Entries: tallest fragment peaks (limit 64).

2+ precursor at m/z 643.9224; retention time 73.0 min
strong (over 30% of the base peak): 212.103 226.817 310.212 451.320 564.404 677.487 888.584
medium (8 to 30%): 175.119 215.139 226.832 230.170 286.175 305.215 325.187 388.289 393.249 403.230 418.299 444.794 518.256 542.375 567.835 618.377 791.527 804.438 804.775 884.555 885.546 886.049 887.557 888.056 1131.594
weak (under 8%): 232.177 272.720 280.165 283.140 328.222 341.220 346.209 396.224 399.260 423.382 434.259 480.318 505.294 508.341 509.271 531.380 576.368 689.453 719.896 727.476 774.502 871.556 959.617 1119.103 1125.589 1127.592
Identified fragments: 451.320: y1, 564.404: y2, 677.487: y3, 791.527: y4, 888.584: y5, 444.794: y5²⁺, 959.617: y6, 480.318: y6²⁺, 215.139: b2, 328.222: b3, 399.260: b4, 774.502: y4-NH3, 871.556: y5-NH3, 310.212: b3-H2O, 212.103: internal PN, 283.140: internal APN, 286.175: internal TIA, 325.187: internal PNL, 341.220: internal NLL, 396.224: internal IAPN, 305.215: whole tag
Putative peptide: LTIAPNLLK(tmtpro), probability 0.99
Modifications: a TMTpro tag on K9; Precursor mass error: +0.6 ppm; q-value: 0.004; Neutral mass: 1285.830 Da

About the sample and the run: Proteins were subjected to digestion with trypsin. Instrument for these spectra: Orbitrap Fusion Lumos.